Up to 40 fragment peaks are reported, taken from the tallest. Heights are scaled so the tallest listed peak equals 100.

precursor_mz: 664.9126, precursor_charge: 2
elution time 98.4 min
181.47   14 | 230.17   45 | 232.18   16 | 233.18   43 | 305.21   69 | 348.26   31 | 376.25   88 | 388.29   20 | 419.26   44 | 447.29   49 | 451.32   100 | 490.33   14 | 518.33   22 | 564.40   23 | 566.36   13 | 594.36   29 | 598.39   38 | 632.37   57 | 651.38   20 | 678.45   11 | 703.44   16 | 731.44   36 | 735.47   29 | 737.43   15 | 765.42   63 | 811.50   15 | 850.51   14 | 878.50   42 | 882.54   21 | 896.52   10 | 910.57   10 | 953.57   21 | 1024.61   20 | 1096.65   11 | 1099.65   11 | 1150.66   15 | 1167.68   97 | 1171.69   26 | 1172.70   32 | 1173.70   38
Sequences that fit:
  [TMTpro]-AAFGNIK[TMTpro]	99%
PTMs: a TMTpro tag on the N-terminus and a TMTpro tag on K7 | Calculated monoisotopic mass: 1327.8109 Da | Precursor mass error: -0.2 ppm | Matched intensity: 49% | Measured neutral mass: 1327.811 Da | Stretches of unproven order: none
Peak assignments: {"y1": 451.32, "y2": 564.40, "y3": 678.45, "y4": 735.47, "y5": 882.54, "y6": 953.57, "b1": 376.25, "b2": 447.29, "b3": 594.36, "b4": 651.38, "b5": 765.42, "b6": 878.50, "a1": 348.26, "a3": 566.36, "a5": 737.43, "a6": 850.51, "tag ion": 305.21}

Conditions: Organisms in this study: Homo sapiens and Mus musculus. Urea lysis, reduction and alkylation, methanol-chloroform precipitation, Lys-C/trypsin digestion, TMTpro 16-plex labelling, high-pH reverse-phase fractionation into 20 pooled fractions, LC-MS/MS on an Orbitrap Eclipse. Conditions of this sample: run type: fraction series; material: hippocampus; tmt channels: wild type and Crbn knockout mice (4 each); fraction: 4. The protein sample was treated with trypsin for digestion. Instrument used: Orbitrap Eclipse. Fragmentation used: HCD.